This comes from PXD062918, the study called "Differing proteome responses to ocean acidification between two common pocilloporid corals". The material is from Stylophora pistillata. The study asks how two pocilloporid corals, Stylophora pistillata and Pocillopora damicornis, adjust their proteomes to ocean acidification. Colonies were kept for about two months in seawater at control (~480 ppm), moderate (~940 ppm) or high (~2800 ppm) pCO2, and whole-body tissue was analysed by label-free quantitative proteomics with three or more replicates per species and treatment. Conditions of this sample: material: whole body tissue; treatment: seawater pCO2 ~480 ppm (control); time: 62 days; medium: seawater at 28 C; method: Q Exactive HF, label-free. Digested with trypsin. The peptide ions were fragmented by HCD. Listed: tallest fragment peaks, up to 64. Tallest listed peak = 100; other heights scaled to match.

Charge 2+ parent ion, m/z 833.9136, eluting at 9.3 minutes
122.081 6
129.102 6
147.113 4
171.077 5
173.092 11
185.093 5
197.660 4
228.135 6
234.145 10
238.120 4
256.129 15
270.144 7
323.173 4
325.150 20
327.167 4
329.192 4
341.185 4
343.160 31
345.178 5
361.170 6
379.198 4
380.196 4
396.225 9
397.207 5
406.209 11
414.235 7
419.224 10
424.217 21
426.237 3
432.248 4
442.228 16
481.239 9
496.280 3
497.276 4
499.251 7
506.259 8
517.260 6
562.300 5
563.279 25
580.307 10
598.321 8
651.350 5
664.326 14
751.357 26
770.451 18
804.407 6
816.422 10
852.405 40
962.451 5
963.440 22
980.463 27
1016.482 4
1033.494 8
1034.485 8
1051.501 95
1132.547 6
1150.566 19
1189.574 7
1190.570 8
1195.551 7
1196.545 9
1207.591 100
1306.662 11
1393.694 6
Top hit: ATTSVGVAQTSTGSGQSK, probability 99%
Modifications: none; Precursor mass error: -2.6 ppm; Share of listed intensity explained: 72%; Cleavages seen: 15 of 17; Organism: Stylophora pistillata
Marked peaks: 129.102 (y1-H2O+), 147.113 (y1+), 173.092 (b2+), 228.135 (internal-GVA), 234.145 (y2+), 256.129 (b3-H2O+), 343.160 (b4-H2O+), 345.178 (y3-NH3+), 361.170 (b4+), 419.224 (y4+), 442.228 (b5-H2O+), 499.251 (b6-H2O+), 506.259 (y5+), 517.260 (b6+), 563.279 (y6+), 598.321 (b7-H2O+), 664.326 (y7+), 751.357 (y8+), 852.405 (y9+), 962.451 (y10-H2O+), 963.440 (y10-NH3+), 980.463 (y10+), 1033.494 (y11-H2O+), 1034.485 (y11-NH3+), 1051.501 (y11+), 1132.547 (y12-H2O+), 1150.566 (y12+), 1189.574 (y13-H2O+), 1190.570 (y13-NH3+), 1207.591 (y13+), 1306.662 (y14+), 1393.694 (y15+)